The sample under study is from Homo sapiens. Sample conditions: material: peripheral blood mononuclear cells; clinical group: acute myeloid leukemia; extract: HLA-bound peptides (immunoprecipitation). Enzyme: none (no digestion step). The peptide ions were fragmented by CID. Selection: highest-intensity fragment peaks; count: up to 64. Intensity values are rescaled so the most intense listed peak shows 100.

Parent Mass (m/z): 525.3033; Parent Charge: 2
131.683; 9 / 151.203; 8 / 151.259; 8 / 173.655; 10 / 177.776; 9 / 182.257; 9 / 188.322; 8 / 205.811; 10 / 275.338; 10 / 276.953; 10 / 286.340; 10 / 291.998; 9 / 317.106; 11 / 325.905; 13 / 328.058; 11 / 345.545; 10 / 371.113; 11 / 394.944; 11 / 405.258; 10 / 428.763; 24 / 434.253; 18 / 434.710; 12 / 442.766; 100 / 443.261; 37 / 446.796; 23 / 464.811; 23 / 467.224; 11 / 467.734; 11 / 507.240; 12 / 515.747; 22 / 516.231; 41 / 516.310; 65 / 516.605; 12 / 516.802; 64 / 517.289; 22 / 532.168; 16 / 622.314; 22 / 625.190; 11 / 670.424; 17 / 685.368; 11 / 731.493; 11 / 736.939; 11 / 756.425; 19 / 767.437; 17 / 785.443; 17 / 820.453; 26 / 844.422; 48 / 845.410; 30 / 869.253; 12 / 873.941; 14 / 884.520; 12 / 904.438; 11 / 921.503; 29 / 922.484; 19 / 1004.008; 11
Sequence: KTVVNKDVF
Estimated confidence: very strong
Theoretical neutral mass: 1048.5917 Da; Matched intensity: 24%; Organism: Homo sapiens; Neutral mass: 1048.592 Da; Residues the ladder does not order: N5-K6
Fragment matches: 442.77 = b8^2+, 921.50 = y8, 820.45 = y7, 622.31 = y5, 434.25 = b8-NH3^2+, 670.42 = b6, 785.44 = b7, 767.44 = b7-H2O, 884.52 = b8